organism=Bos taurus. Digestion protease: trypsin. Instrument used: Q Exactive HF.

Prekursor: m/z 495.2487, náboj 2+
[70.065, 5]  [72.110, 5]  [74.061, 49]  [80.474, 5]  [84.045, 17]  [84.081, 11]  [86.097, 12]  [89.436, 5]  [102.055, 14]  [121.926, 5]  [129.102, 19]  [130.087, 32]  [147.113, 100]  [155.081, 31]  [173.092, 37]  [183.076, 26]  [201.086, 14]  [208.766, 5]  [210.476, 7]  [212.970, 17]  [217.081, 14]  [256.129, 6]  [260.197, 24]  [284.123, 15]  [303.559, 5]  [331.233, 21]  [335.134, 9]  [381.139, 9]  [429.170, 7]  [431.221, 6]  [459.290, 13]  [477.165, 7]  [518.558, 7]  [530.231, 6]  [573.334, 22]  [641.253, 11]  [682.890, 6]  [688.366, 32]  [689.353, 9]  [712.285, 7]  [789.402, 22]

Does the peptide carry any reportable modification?
No modification to report.

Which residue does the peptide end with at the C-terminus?
It is lysine (K).

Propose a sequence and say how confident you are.
1. EATDNQAIK (almost certain)

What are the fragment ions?
147.113 y(1) +K, 260.197 y(2) +I, 331.233 y(3) +A, 459.290 y(4) +Q, 573.334 y(5) +N, 688.366 y(6) +D, 789.402 y(7) +T, 201.086 b(2) +EA, 129.102 y(1)-H2O, 130.087 y(1)-NH3, 183.076 b(2)-H2O, 284.123 b(3)-H2O, 641.253 b(6)-H2O, 712.285 b(7)-H2O, 102.055 a(1), 173.092 a(2), 217.081 internal-TD, 429.170 internal-DNQA, 74.061 immonium T, 84.045 immonium E-H2O, 84.081 immonium K-NH3, 86.097 immonium L/I

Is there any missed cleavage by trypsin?
None were missed.